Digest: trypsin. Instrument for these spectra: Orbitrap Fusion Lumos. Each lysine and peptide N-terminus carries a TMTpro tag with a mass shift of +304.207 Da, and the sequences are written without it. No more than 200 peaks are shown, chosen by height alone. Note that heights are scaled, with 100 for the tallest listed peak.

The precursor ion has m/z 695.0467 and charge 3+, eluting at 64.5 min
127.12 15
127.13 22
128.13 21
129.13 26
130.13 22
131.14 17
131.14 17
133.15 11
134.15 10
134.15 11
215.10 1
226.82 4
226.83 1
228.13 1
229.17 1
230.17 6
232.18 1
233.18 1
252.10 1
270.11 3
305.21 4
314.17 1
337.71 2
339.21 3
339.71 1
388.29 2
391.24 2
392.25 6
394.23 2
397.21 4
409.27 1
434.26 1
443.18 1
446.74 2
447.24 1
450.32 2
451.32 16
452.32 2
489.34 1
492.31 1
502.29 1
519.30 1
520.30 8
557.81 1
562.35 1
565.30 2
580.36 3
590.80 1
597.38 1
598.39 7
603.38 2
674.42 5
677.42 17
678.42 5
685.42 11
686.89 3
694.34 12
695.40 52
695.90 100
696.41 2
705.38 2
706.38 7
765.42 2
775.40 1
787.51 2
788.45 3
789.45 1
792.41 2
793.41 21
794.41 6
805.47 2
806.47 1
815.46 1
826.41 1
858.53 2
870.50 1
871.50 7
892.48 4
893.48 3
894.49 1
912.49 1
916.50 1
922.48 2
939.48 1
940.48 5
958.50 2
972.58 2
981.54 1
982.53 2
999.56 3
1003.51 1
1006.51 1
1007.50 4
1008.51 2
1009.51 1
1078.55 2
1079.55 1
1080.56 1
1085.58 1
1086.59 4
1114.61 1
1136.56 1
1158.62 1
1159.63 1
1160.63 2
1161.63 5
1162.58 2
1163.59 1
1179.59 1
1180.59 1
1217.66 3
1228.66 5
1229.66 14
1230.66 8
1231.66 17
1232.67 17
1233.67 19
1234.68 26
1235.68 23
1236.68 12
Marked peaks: 127.12 = tag reporter, 127.13 = tag reporter, 128.13 = tag reporter, 129.13 = tag reporter, 130.13 = tag reporter, 131.14 = tag reporter, 131.14 = tag reporter, 133.15 = tag reporter, 134.15 = tag reporter, 134.15 = tag reporter, 305.21 = tag ion, 314.17 = int. VVD, 339.21 = y3++, 339.71 = y3++ 13C, 394.23 = y4-H2O++, 434.26 = b1+, 451.32 = y1+, 452.32 = y1+ 13C, 562.35 = y2-H2O+, 565.30 = b2+, 580.36 = y2+, 677.42 = y3+, 678.42 = y3+ 13C, 686.89 = y10-NH3++, 765.42 = a4+, 775.40 = b4-H2O+, 788.45 = y4-NH3+, 789.45 = y4-NH3+ 13C, 793.41 = b4+, 794.41 = b4+ 13C, 805.47 = y4+, 806.47 = y4+ 13C, 892.48 = b5+, 893.48 = b5+ 13C, 894.49 = b5+ 13C2, 1007.50 = b6+, 1008.51 = b6+ 13C, 1009.51 = b6+ 13C2, 1078.55 = b7+, 1079.55 = b7+ 13C, 1080.56 = b7+ 13C2, 1179.59 = b8+, 1180.59 = b8+ 13C
Proposed peptide: EMEVVDATVQPEK, firm, 99%
PTMs: only the fixed ones
Error: +0.9 ppm
Cleavages seen: 11 of 12
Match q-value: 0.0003
Neutral mass: 2082.118 Da
Order not fixed by the main ion series: E3-V4